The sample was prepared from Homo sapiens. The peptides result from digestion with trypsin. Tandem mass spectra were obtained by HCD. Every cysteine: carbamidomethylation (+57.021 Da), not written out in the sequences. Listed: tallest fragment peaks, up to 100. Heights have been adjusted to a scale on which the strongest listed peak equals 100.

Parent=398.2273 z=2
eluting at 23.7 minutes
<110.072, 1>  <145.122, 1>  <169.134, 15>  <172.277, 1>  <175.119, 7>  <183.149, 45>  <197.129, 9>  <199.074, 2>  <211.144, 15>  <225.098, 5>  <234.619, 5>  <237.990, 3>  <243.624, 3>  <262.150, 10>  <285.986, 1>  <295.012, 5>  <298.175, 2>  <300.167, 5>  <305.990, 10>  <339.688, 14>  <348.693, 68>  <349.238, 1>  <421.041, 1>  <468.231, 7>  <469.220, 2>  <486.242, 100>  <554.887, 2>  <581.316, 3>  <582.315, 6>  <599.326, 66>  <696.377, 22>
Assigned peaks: 110.072 Imm-H; 169.134 a(2); 175.119 y(1); 183.149 int(PL-28); 197.129 b(2); 211.144 int(PL); 225.098 int(SH); 234.619 y(4)-18^2+; 243.624 y(4)^2+; 262.150 y(2); 298.175 int(PLS); 300.167 y(5)^2+; 339.688 y(6)-18^2+; 348.693 y(6)^2+; 468.231 y(4)-18; 469.220 y(4)-17; 486.242 y(4); 581.316 y(5)-18; 599.326 y(5); 696.377 y(6)
Best match: VPLSHSR (99%)
Chemical formula: C34H58N12O10
Calculated mass: 794.4399 Da
Precursor mass error: +0.2 ppm
Matched intensity: 92%
Cleavages seen: 5 of 6
Organism: Homo sapiens
Observed mass: 794.440 Da
Residues whose order the peaks leave open: S4-H5